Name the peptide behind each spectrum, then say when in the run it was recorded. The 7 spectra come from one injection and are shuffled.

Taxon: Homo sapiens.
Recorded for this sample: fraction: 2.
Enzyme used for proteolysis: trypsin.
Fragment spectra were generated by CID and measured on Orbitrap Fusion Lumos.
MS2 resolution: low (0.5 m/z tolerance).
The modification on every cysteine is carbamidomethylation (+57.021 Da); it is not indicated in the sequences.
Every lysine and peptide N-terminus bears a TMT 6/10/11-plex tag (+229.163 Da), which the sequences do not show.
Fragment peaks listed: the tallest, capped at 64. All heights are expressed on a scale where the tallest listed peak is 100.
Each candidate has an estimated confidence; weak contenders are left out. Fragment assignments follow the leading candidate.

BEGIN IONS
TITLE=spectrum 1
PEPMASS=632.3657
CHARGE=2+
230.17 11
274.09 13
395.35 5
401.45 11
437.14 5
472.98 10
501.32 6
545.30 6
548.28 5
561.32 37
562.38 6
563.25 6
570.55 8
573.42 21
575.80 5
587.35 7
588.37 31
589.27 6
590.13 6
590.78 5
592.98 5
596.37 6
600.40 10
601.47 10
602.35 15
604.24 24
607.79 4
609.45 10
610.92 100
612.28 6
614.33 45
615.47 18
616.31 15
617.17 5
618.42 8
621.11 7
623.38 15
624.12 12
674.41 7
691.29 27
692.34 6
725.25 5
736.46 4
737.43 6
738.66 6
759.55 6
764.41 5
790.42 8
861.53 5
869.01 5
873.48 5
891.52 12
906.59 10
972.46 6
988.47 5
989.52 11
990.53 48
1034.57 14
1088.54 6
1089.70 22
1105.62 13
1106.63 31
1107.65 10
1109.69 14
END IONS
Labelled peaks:
274.09	y2
573.42	y5
759.55	y7
906.59	y8
691.29	b5
790.42	b6
891.52	b7
990.53	b8
1089.70	b9
873.48	b7-H2O
972.46	b8-H2O
623.38	p-H2O++
692.34	b5 13C
Top candidate: GAFGEVTVVR
ID confidence: 99%
Eluted at 65.7 min

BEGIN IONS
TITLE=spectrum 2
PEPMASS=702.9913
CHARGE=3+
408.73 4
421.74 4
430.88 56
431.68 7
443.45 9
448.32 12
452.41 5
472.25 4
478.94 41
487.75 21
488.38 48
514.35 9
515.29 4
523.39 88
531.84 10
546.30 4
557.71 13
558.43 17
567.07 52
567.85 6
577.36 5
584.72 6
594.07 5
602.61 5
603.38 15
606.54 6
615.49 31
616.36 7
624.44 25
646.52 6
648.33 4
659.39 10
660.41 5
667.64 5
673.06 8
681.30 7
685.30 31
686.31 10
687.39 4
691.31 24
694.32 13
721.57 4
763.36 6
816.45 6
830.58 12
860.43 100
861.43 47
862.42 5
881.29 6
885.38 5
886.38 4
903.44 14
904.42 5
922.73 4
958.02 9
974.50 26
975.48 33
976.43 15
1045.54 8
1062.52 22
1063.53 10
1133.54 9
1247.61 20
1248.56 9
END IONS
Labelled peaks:
448.32	y4
577.36	y5
648.33	y6
763.36	y7
860.43	y8
430.88	y8++
975.48	y9
488.38	y9++
1062.52	y10
531.84	y10++
1133.54	y11
646.52	y13++
472.25	b2
816.45	b5
903.44	b6
974.50	b7
1045.54	b8
1247.61	b10
624.44	b10++
673.06	b11++
830.58	b14++
885.38	b6-H2O
615.49	b10-H2O++
958.02	b17-H2O++
567.07	b9++ or y11++
861.43	y8 13C
904.42	b6 13C
976.43	y9 13C
1063.53	y10 13C
1248.56	b10 13C
Top candidate: LEDNDSAASDPDAETTAR
ID confidence: 99%
Eluted at 36.5 min

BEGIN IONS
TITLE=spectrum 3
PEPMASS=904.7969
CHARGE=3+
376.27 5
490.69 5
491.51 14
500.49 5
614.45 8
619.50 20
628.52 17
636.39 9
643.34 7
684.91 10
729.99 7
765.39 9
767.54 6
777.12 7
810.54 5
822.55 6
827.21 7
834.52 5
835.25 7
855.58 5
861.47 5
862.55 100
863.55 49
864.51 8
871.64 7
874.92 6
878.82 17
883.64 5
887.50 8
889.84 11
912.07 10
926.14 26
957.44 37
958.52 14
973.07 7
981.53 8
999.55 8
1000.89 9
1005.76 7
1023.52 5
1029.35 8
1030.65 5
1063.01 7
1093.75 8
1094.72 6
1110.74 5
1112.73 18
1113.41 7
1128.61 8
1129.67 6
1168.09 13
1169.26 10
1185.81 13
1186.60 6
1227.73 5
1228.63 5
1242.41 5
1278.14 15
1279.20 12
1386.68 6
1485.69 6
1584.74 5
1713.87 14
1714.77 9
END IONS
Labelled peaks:
376.27	y1
636.39	y3
765.39	y4
862.55	y5
999.55	y6
500.49	y6++
1128.61	y7
1227.73	y8
614.45	y8++
878.82	y13++
1185.81	y17++
957.44	b5
628.52	b8++
1386.68	b9
1485.69	b10
1584.74	b11
1713.87	b12
926.14	b13++
1112.73	b16++
981.53	y6-H2O
684.91	b9-H2O++
863.55	y5 13C
958.52	b5 13C
1129.67	y7 13C
1714.77	b12 13C
Top candidate: LFCCFPNSMVVEHPEFLK
ID confidence: 99%
Eluted at 131.8 min

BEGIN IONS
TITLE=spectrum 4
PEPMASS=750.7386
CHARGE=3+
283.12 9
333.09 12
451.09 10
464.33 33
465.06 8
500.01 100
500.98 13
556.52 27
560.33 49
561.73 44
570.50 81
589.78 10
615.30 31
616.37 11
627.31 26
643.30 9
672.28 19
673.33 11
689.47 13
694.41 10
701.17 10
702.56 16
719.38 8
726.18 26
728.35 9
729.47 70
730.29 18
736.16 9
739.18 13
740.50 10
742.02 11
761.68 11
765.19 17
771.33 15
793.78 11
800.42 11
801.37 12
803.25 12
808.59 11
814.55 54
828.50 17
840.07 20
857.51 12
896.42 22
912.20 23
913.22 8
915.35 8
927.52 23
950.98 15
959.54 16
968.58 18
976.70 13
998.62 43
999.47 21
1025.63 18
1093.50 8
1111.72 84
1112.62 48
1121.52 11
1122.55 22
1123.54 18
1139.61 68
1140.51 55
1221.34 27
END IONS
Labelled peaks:
333.09	y3
615.30	y7
672.28	y8
729.47	y9
800.42	y10
857.51	y11
1139.61	y14
570.50	y14++
627.31	y15++
740.50	y18++
771.33	b5
828.50	b6
927.52	b7
464.33	b7++
998.62	b8
500.01	b8++
1111.72	b9
726.18	b13++
761.68	b14++
959.54	b20++
616.37	y7 13C
730.29	y9 13C
999.47	b8 13C
1112.62	b9 13C
1140.51	y14 13C
Top candidate: LLGEEGVALPANGAGGPGGASAR
ID confidence: 99%
Eluted at 87.7 min

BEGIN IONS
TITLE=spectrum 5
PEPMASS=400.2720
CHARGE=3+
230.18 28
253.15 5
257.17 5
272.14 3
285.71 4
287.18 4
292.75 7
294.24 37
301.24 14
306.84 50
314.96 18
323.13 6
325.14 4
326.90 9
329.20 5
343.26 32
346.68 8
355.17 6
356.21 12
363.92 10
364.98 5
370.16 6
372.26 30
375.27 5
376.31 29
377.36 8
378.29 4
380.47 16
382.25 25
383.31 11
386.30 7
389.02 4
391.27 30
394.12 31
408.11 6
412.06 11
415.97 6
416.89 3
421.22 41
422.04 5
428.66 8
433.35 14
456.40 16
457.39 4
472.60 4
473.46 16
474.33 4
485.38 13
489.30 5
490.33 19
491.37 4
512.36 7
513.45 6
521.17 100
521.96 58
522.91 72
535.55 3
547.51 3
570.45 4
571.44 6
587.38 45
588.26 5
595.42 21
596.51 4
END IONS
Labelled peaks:
376.31	y1
433.35	y2
490.33	y3
587.38	y4
294.24	y4++
372.26	y5++
428.66	y6++
343.26	b1
456.40	b2
306.84	b3++
595.42	b3-NH3
377.36	y1 13C
457.39	b2 13C
491.37	y3 13C
588.26	y4 13C
596.51	b3-NH3 13C
Top candidate: LLRPGGK
ID confidence: 99%
Eluted at 40.8 min

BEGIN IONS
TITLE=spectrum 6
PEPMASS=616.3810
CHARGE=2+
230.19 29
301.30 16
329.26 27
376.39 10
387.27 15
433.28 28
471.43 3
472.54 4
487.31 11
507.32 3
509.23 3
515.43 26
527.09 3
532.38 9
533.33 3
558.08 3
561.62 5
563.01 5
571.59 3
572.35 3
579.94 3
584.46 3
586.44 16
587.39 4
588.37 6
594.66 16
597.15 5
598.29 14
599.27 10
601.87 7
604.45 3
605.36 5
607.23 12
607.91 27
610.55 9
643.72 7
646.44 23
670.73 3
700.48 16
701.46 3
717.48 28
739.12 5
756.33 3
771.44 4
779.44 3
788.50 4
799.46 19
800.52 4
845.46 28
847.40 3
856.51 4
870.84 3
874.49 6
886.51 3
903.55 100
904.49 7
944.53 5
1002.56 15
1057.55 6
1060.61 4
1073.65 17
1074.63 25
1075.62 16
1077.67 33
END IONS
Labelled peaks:
376.39	y1
433.28	y2
532.38	y3
646.44	y4
717.48	y5
903.55	y6
329.26	b1
515.43	b2
586.44	b3
799.46	b5
856.51	b6
886.51	y6-NH3
301.30	a1
487.31	a2
700.48	b4 or y5-NH3
607.23	p-H2O++
533.33	y3 13C
587.39	b3 13C
800.52	b5 13C
904.49	y6 13C
Top candidate: VWANVGK
ID confidence: 99%
Eluted at 68.9 min

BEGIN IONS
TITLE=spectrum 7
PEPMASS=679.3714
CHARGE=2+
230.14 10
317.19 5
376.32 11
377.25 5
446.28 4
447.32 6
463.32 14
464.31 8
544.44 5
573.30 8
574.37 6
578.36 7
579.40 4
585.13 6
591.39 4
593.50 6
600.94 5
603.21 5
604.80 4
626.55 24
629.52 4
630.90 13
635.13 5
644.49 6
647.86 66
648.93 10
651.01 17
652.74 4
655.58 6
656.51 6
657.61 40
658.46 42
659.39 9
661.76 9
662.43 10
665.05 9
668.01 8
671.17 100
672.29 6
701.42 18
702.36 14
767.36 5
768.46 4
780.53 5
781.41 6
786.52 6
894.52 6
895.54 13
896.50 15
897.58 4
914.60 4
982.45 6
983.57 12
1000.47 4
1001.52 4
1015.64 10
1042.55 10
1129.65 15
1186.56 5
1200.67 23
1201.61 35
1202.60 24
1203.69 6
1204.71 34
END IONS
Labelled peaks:
376.32	y1
463.32	y2
780.53	y5
894.52	y6
317.19	b1
578.36	b3
895.54	b6
982.45	b7
662.43	b4-NH3 or y4-NH3
Top candidate: SFNTSESK
ID confidence: 90%
Eluted at 35.1 min